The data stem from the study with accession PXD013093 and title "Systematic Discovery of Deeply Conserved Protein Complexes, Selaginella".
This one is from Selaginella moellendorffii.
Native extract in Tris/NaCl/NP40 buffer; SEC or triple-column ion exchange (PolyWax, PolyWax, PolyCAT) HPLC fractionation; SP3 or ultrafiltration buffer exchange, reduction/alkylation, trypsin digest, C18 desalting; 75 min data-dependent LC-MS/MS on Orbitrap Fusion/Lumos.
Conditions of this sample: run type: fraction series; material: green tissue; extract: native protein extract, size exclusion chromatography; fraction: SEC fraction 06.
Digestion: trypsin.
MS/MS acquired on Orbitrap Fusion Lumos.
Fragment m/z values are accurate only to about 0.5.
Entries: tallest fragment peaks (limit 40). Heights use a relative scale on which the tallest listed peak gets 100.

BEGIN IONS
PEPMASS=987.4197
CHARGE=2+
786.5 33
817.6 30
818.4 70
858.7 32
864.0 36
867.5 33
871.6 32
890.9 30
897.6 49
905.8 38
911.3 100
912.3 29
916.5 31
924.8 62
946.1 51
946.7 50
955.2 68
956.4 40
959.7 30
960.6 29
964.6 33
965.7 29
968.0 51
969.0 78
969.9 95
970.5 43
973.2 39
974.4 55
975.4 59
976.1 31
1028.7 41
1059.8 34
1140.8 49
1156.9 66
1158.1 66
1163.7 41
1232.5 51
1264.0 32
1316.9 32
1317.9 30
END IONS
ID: none found
Measured neutral mass: 1972.825 Da